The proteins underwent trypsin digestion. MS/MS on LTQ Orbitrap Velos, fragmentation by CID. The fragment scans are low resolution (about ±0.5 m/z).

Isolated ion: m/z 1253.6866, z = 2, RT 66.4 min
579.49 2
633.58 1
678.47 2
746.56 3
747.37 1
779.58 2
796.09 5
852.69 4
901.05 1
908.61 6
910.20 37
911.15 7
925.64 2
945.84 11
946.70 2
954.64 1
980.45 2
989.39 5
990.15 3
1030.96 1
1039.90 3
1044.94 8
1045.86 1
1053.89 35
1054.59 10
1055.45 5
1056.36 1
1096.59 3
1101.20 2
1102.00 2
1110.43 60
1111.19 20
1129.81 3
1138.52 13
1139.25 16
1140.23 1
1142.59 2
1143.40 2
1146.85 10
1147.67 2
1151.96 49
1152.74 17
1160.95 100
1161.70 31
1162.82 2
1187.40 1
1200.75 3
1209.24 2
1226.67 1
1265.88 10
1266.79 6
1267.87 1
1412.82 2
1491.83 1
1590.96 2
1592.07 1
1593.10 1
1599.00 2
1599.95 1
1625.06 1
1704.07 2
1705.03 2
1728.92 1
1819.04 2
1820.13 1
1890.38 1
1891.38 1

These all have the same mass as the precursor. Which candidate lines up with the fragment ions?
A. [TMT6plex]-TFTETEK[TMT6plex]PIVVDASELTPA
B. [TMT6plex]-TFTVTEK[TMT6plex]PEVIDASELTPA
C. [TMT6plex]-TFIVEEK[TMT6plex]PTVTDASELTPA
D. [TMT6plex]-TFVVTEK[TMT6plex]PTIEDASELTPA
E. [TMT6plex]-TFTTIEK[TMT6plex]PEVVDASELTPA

Answer: B
The b and y ions that match come to 12 for A, 21 for B, 13 for C, 13 for D and 12 for E.

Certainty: very high
Assignments: 678.47 = b4, 746.56 = b9++, 779.58 = b5, 796.09 = b10++, 852.69 = b11++, 908.61 = b6, 910.20 = b12++, 945.84 = b13++, 1044.94 = b15-H2O++ or b15-NH3++, 1053.89 = b15++, 1110.43 = b16++, 1160.95 = b17++, 1265.88 = b7, 1266.79 = b7 isotope